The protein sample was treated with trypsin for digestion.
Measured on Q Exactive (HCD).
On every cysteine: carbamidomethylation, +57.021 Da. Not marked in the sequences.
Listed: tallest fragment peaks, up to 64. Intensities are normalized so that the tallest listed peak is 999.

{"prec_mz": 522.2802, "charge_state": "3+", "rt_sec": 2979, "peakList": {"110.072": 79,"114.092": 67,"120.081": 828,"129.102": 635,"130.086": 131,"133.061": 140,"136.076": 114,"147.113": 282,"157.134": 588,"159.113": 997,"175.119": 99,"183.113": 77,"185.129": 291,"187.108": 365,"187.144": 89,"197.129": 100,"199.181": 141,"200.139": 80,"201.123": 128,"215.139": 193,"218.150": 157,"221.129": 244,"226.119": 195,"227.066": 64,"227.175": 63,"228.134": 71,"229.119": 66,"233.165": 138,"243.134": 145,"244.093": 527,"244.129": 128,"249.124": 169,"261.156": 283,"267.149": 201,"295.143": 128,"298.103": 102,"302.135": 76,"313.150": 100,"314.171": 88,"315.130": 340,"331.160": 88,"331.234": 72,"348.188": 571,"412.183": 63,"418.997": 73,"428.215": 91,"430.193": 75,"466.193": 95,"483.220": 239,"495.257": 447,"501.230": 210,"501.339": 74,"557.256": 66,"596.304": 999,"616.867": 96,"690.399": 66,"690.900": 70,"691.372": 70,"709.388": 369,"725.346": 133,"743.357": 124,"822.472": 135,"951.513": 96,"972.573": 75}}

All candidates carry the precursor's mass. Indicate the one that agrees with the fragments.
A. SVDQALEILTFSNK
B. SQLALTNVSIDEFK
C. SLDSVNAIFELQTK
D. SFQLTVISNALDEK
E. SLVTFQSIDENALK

Best fit: A
In terms of matched b and y ions, the counts are 13 for A, 1 for B, 2 for C, 1 for D and 3 for E.

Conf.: almost certain, 99%
Peak identities:
y5	596.304
a2	159.113
F immonium	120.081
y1-H2O	129.102
int. AL-CO	157.134
y3	348.188
int. DQ	244.093
y4	495.257
y6	709.388
b2	187.108
int. DQA	315.130
int. AL	185.129
y2	261.156
y1	147.113
int. TF-CO	221.129
b5-H2O	483.220
b5	501.230
int. LT	215.139
int. TF	249.124
int. LE	243.134
int. IL-CO	199.181
y7	822.472
b7-H2O	725.346
y1-NH3	130.086
y2-NH3	244.129
b7	743.357
int. LT-H2O	197.129
y8	951.513
int. DQAL	428.215
int. LT-CO	187.144
y3-NH3	331.160
int. ALE	314.171
b3	302.135
b4	430.193
y6-H2O	691.372
b4-H2O	412.183
int. IL	227.175